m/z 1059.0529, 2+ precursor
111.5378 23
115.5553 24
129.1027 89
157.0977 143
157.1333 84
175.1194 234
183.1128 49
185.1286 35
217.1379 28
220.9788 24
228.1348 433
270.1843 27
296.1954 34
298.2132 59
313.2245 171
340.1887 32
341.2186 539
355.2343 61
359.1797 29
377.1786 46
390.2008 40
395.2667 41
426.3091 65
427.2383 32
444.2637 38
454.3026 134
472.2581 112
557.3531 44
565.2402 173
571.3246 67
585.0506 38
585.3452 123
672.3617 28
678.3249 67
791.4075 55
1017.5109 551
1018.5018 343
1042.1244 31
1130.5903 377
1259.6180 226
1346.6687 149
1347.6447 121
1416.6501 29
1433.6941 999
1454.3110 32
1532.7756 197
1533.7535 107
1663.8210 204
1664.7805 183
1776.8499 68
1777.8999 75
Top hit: GVAIIMVSSELPEILGMSDR (confident)
Mods: none
Monoisotopic mass: 2116.0908 Da
Error: +0.2 ppm
Explained intensity: 72%
Protein match: Ribose import ATP-binding protein RbsA (rbsA, P36947)
Location: 443-462
Taxon: Bacillus subtilis
Observed mass: 2116.091 Da
Order not shown by the fragments: G1-V2, S9-E10, P12-E13, G16-M17, S18-D19
Labelled peaks: 175.1194 is y1 | 377.1786 is y3 | 565.2402 is y5 | 678.3249 is y6 | 791.4075 is y7 | 1017.5109 is y9 | 1130.5903 is y10 | 1346.6687 is y12 | 1433.6941 is y13 | 1532.7756 is y14 | 1663.8210 is y15 | 157.0977 is b2 | 228.1348 is b3 | 341.2186 is b4 | 454.3026 is b5 | 585.3452 is b6 | 129.1027 is a2 | 313.2245 is a4 | 426.3091 is a5 | 557.3531 is a6 | 157.1333 is AI-CO internal | 185.1286 is AI internal | 298.2132 is AII internal | 340.1887 is ELP internal

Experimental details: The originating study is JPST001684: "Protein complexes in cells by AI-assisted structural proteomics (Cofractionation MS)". organism=Bacillus subtilis subsp. subtilis str. 168. Experimental condition: strain: 168. Protein digestion was performed with trypsin. Instrument for these spectra: Q Exactive.